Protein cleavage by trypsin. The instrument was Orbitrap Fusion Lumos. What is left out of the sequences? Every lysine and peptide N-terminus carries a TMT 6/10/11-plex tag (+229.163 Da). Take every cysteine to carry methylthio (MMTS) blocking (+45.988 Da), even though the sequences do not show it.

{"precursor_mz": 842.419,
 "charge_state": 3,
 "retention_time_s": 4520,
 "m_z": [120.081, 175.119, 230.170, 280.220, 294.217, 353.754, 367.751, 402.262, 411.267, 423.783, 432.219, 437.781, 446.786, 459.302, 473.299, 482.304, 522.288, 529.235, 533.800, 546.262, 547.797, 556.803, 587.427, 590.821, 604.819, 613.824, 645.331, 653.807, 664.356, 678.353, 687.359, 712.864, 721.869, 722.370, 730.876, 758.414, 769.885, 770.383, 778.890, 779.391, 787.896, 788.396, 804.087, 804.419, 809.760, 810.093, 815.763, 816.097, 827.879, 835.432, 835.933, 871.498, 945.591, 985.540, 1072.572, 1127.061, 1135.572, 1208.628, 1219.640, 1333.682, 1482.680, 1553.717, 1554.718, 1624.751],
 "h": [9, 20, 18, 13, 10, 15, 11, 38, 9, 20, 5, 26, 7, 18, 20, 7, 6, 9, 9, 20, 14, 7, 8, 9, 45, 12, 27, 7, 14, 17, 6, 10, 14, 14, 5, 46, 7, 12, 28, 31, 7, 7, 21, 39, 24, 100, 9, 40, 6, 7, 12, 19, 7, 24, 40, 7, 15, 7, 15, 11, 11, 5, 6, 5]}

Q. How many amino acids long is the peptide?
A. The peptide has 17 residues.

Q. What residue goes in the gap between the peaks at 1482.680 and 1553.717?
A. A difference of 71.037 is observed; it matches alanine (A), residue mass 71.037.

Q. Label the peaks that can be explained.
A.
  120.081 immonium F
  175.119 y1
  230.170 cleaved tag
  294.217 b1(2+)
  367.751 b2(2+)
  402.262 b3-H3PO4(2+)
  432.219 y3
  437.781 b4-H3PO4(2+)
  473.299 b5-H3PO4(2+)
  522.288 b5(2+)
  529.235 y4-NH3
  546.262 y4
  547.797 b6-H3PO4(2+)
  587.427 b1
  604.819 b7-H3PO4(2+)
  645.331 y5
  653.807 b7(2+)
  678.353 b8-H3PO4(2+)
  721.869 b9-H3PO4(2+)
  722.370 b9-H3PO4(2+)+i
  758.414 y6
  778.890 b10-H3PO4(2+)
  779.391 b10-H3PO4(2+)+i
  809.760 parent-H3PO4(3+)
  827.879 b10(2+)
  835.432 b11-H3PO4(2+)
  835.933 b11-H3PO4(2+)+i
  871.498 y7
  945.591 b5-H3PO4
  985.540 y8
  1072.572 y9
  1208.628 b7-H3PO4
  1219.640 y10
  1333.682 y11
  1482.680 y12
  1553.717 y13
  1554.718 y13+i
  1624.751 y14

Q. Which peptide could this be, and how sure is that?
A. {"KFS[+79.9663]AACNFSNILVNQER": "firm, 99%"}

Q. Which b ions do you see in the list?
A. b1, b2, b5, b7 and b10.

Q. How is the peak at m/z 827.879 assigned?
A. That peak, m/z 827.879, is b10(2+): the first 10 residues (KFSAACNFSN), charge 2+.

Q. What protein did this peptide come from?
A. Endonuclease/exonuclease/phosphatase family domain-containing protein 1 (Eepd1, Q3TGW2), residues 23 to 39.